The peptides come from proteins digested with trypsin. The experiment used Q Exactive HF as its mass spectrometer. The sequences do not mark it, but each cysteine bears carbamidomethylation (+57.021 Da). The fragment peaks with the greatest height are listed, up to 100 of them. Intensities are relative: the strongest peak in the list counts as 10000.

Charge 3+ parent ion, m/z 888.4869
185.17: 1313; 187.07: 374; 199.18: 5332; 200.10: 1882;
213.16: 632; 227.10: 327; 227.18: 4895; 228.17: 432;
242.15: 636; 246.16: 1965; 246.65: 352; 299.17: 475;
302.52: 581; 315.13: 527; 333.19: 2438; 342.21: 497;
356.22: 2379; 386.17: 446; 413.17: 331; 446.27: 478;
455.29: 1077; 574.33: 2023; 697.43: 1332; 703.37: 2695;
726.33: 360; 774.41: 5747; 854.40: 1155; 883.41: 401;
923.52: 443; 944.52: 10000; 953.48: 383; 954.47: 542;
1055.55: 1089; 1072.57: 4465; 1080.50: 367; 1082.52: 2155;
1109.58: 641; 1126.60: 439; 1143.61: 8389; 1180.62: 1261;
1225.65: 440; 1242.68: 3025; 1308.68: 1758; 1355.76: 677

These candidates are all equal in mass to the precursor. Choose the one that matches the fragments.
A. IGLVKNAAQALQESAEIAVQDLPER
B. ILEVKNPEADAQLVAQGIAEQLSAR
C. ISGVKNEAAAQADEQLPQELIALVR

Option B.

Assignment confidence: secure, 99%
Explained peaks: {"y2 +AR": 246.16, "y3 +S": 333.19, "y4 +L": 446.27, "y5 +Q": 574.33, "y6 +E": 703.37, "y7 +A": 774.41, "y9 +GI": 944.52, "y10 +Q": 1072.57, "y11 +A": 1143.61, "y12 +V": 1242.68, "y13 +L": 1355.76, "b2 +IL": 227.18, "b3 +E": 356.22, "b4 +V": 455.29, "b6 +KN": 697.43, "b8 +PE": 923.52, "b10 +AD": 1109.58, "b11 +A": 1180.62, "b12 +Q": 1308.68, "y10-17": 1055.55, "y12-17": 1225.65, "a2": 199.18, "internal LV-28": 185.17, "internal AD": 187.07, "internal AQ": 200.10, "internal LV": 213.16, "internal PE": 227.10, "internal QL": 242.15, "internal VAQ": 299.17, "internal DAQ": 315.13, "internal VKN": 342.21, "internal ADAQ": 386.17}